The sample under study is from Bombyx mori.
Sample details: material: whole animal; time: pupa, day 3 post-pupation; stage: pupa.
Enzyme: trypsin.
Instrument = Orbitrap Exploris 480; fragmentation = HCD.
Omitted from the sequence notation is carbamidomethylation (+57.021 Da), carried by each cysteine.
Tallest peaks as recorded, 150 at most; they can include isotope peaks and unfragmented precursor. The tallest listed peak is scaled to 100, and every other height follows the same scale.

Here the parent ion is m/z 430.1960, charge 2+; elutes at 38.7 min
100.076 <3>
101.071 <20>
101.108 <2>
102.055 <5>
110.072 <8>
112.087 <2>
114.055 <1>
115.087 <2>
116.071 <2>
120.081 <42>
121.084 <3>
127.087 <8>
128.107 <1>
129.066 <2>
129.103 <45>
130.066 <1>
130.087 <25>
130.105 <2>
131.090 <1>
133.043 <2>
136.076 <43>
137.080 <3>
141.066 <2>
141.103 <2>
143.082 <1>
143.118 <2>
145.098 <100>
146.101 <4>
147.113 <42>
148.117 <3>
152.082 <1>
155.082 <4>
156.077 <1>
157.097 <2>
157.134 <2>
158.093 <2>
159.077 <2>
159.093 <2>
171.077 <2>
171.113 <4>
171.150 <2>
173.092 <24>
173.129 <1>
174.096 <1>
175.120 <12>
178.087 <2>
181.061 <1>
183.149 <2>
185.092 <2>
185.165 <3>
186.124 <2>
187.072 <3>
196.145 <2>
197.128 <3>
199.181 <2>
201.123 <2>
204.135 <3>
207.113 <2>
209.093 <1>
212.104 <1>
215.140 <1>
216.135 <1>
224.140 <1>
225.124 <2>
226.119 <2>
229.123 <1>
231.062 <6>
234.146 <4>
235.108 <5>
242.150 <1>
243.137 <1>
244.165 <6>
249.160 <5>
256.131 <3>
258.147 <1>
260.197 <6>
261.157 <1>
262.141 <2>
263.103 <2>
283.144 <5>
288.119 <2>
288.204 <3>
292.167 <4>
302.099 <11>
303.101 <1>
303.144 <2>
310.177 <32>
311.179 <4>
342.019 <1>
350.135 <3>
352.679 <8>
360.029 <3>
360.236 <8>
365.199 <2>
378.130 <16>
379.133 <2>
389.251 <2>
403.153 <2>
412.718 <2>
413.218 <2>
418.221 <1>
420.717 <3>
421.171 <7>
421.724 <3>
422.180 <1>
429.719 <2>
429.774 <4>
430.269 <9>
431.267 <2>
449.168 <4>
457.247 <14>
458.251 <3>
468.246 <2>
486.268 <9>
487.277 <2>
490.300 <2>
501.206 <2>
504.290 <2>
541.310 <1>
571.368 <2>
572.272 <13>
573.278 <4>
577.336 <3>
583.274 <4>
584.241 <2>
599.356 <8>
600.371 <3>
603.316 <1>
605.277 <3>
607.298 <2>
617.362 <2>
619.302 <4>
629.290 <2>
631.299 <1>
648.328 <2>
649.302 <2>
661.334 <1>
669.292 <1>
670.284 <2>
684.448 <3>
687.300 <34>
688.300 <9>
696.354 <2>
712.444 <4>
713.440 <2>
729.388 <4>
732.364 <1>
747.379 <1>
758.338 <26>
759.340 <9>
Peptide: TADDFYK (very strong)
Modified residues: none
Formula: C39H54N8O14
Theoretical neutral mass: 858.3759 Da
Intensity explained: 63%
Bonds covered: 6 of 6
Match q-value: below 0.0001
Stretches of unproven order: none
Peak annotations:
147.113 → y1 +K
310.177 → y2 +Y
457.247 → y3 +F
572.272 → y4 +D
687.300 → y5 +D
758.338 → y6 +A
173.092 → b2 +TA
288.119 → b3 +D
129.103 → y1-H2O
130.087 → y1-NH3
292.167 → y2-H2O
669.292 → y5-H2O
155.082 → b2-H2O
145.098 → a2
159.077 → internal-AD-CO
187.072 → internal-AD
231.062 → internal-DD
235.108 → internal-DF-CO
263.103 → internal-DF
302.099 → internal-ADD
378.130 → internal-DDF
449.168 → internal-ADDF
101.108 → imm K
120.081 → imm F
136.076 → imm Y
121.084 → imm F 13C
130.105 → y1-H2O 13C
131.090 → y1-NH3 13C
137.080 → imm Y 13C
146.101 → a2 13C
148.117 → y1 13C
174.096 → b2 13C
303.101 → internal-ADD 13C
311.179 → y2 13C
379.133 → internal-DDF 13C
458.251 → y3 13C
573.278 → y4 13C
688.300 → y5 13C
759.340 → y6 13C